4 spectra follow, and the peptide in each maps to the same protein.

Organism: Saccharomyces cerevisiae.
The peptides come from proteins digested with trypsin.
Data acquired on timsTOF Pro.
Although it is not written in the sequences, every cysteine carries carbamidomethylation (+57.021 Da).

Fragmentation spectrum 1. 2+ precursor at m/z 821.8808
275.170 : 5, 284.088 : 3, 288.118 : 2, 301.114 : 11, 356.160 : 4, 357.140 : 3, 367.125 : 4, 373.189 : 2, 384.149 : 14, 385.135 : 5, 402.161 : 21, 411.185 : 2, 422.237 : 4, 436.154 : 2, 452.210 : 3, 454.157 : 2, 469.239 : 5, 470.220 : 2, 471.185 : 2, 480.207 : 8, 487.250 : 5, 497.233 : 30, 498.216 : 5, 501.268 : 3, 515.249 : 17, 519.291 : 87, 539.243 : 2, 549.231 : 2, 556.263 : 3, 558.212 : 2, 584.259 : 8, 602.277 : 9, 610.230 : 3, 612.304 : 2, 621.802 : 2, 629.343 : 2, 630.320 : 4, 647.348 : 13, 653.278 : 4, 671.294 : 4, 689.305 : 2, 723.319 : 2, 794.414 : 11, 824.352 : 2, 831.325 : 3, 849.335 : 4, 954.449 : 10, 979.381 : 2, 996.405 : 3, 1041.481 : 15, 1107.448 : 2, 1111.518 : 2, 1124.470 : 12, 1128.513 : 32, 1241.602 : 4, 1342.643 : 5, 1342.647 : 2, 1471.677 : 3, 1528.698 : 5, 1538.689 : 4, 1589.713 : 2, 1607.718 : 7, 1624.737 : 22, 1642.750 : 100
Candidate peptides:
- NGETISSCFQPFQK | 99%
Explained peaks: y(2) at 275.170 | b(3)-NH3 at 284.088 | internal GET at 288.118 | b(3) at 301.114 | internal FQP at 373.189 | b(4)-H2O at 384.149 | b(4)-NH3 at 385.135 | b(4) at 402.161 | y(3) at 422.237 | a(5) at 487.250 | b(5)-H2O at 497.233 | b(5)-NH3 at 498.216 | b(5) at 515.249 | y(4) at 519.291 | b(6)-H2O at 584.259 | b(6) at 602.277 | y(10)-H2O++ at 612.304 | y(5)-NH3 at 630.320 | y(5) at 647.348 | b(7)-H2O at 671.294 | b(7) at 689.305 | y(6) at 794.414 | b(8)-H2O at 831.325 | b(8) at 849.335 | y(7) at 954.449 | b(9)-NH3 at 979.381 | b(9) at 996.405 | y(8) at 1041.481 | b(10)-NH3 at 1107.448 | b(10) at 1124.470 | y(9) at 1128.513 | y(10) at 1241.602 | y(11) at 1342.647 | y(12) at 1471.677 | y(13) at 1528.698 | precursor at 1642.750

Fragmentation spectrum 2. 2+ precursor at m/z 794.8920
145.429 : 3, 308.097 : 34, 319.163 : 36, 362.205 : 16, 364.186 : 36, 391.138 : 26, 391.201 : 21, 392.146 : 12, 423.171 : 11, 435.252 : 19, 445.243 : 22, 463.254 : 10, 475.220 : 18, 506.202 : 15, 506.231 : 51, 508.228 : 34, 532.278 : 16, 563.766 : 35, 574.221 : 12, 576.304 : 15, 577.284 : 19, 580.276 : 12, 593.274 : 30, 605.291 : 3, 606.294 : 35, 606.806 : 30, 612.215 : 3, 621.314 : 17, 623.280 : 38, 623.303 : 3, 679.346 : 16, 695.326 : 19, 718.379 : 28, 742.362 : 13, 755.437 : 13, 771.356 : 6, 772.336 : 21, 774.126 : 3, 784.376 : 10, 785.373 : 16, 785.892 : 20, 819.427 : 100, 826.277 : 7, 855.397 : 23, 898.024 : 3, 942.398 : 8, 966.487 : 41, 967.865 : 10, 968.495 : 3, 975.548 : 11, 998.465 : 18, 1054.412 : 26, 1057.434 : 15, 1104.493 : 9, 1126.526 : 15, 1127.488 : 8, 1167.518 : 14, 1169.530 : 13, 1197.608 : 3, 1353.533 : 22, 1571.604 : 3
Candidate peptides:
- TVYVCFTLVDM(+15.99)PK | 99%
Explained peaks: internal VYV at 362.205 | b(3) at 364.186 | y(3) at 391.201 | internal YVC at 423.171 | b(4)-H2O at 445.243 | b(4) at 463.254 | internal LVDM(+15.99) at 475.220 | y(4) at 506.231 | y(9)++ at 563.766 | y(5) at 605.291 | b(5) at 623.280 | y(6) at 718.379 | y(7) at 819.427 | y(8) at 966.487 | y(9) at 1126.526

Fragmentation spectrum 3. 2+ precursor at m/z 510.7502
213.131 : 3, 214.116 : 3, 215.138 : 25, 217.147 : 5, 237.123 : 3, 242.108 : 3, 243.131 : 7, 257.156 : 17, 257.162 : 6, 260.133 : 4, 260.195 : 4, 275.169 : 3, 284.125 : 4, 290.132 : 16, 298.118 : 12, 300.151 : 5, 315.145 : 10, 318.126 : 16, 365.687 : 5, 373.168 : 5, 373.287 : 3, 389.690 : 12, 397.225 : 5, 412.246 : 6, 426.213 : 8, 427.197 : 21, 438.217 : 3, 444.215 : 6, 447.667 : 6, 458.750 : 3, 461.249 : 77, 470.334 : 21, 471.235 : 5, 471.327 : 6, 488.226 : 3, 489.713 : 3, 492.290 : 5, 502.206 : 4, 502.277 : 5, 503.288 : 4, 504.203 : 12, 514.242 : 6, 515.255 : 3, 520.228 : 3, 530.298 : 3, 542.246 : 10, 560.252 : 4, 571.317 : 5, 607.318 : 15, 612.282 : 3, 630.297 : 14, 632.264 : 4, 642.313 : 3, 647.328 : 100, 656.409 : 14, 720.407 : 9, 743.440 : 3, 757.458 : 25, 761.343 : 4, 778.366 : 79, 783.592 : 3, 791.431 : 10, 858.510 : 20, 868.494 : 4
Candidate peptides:
- EIMWWQK | 95%
Explained peaks: a(2) at 215.138 | b(2) at 243.131 | y(2)-H2O at 257.162 | y(2) at 275.169 | internal MW-CO at 290.132 | internal WQ at 315.145 | internal MW at 318.126 | y(5)++ at 389.690 | y(3) at 461.249 | internal MWW at 504.203 | b(4)-H2O at 542.246 | b(4) at 560.252 | y(4)-NH3 at 630.297 | internal MWWQ at 632.264 | y(4) at 647.328 | y(5)-NH3 at 761.343 | y(5) at 778.366

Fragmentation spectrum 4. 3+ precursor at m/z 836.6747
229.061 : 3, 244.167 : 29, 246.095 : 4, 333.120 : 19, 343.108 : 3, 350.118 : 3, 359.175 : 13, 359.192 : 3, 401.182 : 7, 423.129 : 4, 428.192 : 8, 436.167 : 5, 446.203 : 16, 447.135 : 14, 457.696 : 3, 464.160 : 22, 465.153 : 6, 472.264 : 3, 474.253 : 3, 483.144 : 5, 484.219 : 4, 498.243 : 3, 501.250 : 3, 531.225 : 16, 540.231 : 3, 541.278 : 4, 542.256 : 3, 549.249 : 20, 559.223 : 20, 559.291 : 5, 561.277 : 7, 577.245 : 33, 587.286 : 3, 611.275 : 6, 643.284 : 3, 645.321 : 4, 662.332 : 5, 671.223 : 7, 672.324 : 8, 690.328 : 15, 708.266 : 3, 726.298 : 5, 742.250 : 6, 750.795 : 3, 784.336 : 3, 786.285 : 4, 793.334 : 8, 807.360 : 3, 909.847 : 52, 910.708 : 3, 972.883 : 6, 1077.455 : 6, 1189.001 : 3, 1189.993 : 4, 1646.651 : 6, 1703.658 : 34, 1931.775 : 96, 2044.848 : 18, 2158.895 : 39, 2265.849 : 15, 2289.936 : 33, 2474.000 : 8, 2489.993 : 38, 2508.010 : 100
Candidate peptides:
- MSMNLIDGFDCFYSTDDHDPK | 99%
Explained peaks: y(2) at 244.167 | internal SMN at 333.120 | b(3) at 350.118 | internal MNL at 359.175 | y(3) at 359.192 | internal FDC at 423.129 | a(4) at 436.167 | internal SMNL at 446.203 | b(4)-NH3 at 447.135 | y(8)++ at 457.696 | b(4) at 464.160 | internal DDHD at 483.144 | a(5) at 549.249 | b(5) at 577.245 | y(5) at 611.275 | a(6) at 662.332 | b(6)-H2O at 672.324 | b(6) at 690.328 | y(6) at 726.298 | y(15)++ at 909.847 | y(9) at 1077.455 | y(20)++ at 1189.001 | y(13) at 1646.651 | y(14) at 1703.658 | y(16) at 1931.775 | y(17) at 2044.848 | y(18) at 2158.895 | y(19) at 2289.936 | precursor at 2508.010

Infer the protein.
Vacuolar v-SNARE NYV1 (NYV1, Q12255).

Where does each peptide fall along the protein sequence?
NGETISSCFQPFQK (14-27), MSMNLIDGFDCFYSTDDHDPK (69-89), TVYVCFTLVDMPK (90-102), EIMWWQK (222-228).

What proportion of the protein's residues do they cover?
That is 55 of 253 residues, so 22%.